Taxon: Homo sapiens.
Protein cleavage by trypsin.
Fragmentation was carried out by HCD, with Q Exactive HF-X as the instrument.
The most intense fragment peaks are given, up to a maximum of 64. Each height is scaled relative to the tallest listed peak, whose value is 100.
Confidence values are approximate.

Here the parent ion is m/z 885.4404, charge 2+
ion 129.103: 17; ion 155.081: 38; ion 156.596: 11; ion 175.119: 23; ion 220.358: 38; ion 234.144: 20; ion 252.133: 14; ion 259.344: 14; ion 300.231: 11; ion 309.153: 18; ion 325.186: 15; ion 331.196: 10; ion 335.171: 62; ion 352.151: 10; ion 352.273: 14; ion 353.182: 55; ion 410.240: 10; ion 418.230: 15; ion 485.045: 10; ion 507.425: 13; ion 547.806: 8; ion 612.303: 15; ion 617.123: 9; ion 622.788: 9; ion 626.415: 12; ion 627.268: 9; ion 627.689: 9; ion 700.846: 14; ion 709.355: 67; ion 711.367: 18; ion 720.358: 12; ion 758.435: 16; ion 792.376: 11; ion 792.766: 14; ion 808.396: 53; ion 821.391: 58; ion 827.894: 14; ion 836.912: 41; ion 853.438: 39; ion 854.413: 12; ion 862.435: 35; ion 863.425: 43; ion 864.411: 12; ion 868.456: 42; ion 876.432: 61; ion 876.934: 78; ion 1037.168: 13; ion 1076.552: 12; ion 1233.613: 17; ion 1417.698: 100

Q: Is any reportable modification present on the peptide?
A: Modifications to report: none.

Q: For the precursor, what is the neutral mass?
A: Applying (m/z − 1.00728) × 2 yields 1768.866 Da.

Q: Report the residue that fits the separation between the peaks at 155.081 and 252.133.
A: The observed gap, 97.052, agrees with the residue mass of proline (P), 97.053.

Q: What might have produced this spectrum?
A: PGPTPSGTNVGSSGRSPSK
Conf.: 0.99
Next best: none

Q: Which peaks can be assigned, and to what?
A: 129.10 y1-H2O, 155.08 b2, 234.14 y2, 252.13 b3, 325.19 a4, 331.20 y3, 335.17 b4-H2O, 353.18 b4, 418.23 y4, 700.85 y15-NH3++, 709.36 y15++, 808.40 y17++, 836.91 y18++, 862.44 y9, 876.43 prec-H2O++, 876.93 prec-NH3++, 1233.61 y13, 1417.70 y15

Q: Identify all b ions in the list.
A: b2, b3 and b4.

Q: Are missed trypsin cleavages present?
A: 1 found, after R15.

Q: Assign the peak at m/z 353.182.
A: The annotation at m/z 353.182 is b4, which stands for the first 4 residues (PGPT), charge 1+.

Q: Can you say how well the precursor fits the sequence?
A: Error in ppm: -2.3 (calculated m/z 885.4425).